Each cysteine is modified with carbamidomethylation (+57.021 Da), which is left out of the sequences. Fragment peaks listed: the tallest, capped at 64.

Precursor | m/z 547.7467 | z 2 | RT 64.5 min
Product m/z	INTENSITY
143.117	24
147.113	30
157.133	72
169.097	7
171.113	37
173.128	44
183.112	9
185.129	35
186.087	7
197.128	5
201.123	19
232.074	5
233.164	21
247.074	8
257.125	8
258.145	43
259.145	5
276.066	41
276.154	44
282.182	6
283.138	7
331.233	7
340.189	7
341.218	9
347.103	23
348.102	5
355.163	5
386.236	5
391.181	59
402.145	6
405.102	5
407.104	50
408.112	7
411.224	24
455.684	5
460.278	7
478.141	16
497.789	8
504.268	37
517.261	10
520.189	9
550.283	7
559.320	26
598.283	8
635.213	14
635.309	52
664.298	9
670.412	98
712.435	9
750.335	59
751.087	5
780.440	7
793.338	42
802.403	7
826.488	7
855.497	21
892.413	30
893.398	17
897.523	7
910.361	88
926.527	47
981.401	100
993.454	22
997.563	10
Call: IACDMIDEK
Reliability: firm, 99%
Formula: C44H75N11O17S2; Calculated mass: 1093.4784 Da; Bond coverage: 8 of 8; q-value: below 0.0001; Order not fixed by the main ion series: none
Peak annotations:
147.11  y1+
276.15  y2+
391.18  y3+
504.27  y4+
635.31  y5+
750.34  y6+
910.36  y7+
455.68  y7++
981.40  y8+
185.13  b2+
258.15  y2-H2O+
157.13  a2+
232.07  AC internal
247.07  DM internal
276.07  CD internal
347.10  ACD internal
407.10  CDM internal
478.14  ACDM internal
520.19  CDMI internal
Further peaks fit a co-eluting peptide: VTVEDCLEK/2 at m/z 546.77, with b2+ 201.12, y5+ 664.30, y6+ 793.34, y7+ 892.41, y8+ 993.45

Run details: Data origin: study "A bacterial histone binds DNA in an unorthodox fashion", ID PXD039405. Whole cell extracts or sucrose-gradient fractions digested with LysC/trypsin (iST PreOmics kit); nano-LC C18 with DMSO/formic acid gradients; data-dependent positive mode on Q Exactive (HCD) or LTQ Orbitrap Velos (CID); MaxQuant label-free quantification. Digested with trypsin. Fragmentation used: HCD.